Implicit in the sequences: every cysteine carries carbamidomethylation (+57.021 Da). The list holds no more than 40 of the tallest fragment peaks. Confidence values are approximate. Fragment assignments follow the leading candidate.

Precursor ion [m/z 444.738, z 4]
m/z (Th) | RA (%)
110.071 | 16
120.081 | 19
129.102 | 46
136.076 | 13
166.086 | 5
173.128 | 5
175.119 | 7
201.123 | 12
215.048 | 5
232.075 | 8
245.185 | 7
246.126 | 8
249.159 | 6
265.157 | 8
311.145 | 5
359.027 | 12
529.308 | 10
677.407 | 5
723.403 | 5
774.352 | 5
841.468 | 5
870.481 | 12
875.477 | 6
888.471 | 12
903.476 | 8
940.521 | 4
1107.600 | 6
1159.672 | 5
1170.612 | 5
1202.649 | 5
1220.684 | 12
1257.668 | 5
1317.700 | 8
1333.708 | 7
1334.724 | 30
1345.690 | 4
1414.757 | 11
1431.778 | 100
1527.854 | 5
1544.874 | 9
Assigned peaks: 1431.78 y12, 1334.72 y11, 110.07 imm(H), 1220.68 y10, 888.47 parent++, 1414.76 y12-NH3, 529.31 y4, 1544.87 y13, 232.08 b2, 1317.70 y11-NH3, 265.16 y4++, 175.12 y1, 1107.60 y9
Best candidate: ACLPNLERVGHPKER
How sure: 99%
PTMs: only the fixed ones | Bond coverage: 7 of 14 | Protein's organism: Mus musculus | Residues whose order the peaks leave open: A1-C2, E7-H11, P12-E14

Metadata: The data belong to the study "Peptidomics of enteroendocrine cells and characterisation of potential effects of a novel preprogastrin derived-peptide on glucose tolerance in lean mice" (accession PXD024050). Biological source: Mus musculus. Which protease was used? None; the peptides were measured undigested. Mass spectrometer: Q Exactive.